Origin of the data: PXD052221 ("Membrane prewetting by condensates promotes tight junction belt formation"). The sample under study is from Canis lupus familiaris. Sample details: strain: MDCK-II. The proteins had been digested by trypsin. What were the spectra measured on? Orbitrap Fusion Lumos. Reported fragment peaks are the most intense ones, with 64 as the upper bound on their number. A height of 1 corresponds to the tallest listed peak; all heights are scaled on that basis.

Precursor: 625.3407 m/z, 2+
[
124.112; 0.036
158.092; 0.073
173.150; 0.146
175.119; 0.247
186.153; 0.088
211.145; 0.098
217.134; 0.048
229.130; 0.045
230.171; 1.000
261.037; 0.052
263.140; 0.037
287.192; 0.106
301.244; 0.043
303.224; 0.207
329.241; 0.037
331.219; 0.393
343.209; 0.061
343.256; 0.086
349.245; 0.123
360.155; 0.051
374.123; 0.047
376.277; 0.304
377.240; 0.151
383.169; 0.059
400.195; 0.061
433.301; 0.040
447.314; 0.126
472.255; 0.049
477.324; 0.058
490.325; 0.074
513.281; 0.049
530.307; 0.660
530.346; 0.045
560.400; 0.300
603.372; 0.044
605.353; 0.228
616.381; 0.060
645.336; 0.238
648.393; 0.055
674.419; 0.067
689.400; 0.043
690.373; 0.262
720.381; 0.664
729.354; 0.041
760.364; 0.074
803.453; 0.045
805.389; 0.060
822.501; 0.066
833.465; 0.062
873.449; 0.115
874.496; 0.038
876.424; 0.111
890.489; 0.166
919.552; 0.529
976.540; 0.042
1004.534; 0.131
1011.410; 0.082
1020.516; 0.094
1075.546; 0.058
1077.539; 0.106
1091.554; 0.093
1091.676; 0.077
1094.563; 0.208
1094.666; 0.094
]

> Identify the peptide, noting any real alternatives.
[TMT6plex]-FLDDLGNAR
Match probability: 99%

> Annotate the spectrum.
* 175.119 = y1
* 530.307 = y5
* 645.336 = y6
* 760.364 = y7
* 873.449 = y8
* 377.240 = b1
* 490.325 = b2
* 605.353 = b3
* 720.381 = b4
* 833.465 = b5
* 890.489 = b6
* 1004.534 = b7
* 158.092 = y1-NH3
* 229.130 = y2-NH3
* 400.195 = y4-NH3
* 513.281 = y5-NH3
* 349.245 = a1
* 976.540 = a7
* 230.171 = intact tag

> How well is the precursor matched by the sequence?
The calculated value is m/z 625.3405, and the resulting error is +0.2 ppm.